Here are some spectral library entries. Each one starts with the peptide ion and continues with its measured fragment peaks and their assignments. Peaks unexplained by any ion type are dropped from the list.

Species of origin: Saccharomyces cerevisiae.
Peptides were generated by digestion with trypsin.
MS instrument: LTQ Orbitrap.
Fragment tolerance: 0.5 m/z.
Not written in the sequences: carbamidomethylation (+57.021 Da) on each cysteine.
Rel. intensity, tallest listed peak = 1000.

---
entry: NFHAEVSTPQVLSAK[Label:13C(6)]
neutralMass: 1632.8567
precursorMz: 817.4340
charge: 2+
moz: [381.31, 470.34, 599.41, 686.87, 698.45, 748.58, 785.45, 849.66, 936.52, 1035.84, 1164.66, 1210.73, 1235.76]
y: [192, 160, 260, 1000, 497, 361, 193, 264, 822, 338, 542, 127, 387]
assignment: ["b3-H2O+", "b4+", "b5+", "y13++", "b6+", "y7+", "b7+", "y8+", "y9+", "y10+", "y11+", "b11+", "y12+"]
ID confidence: 0.99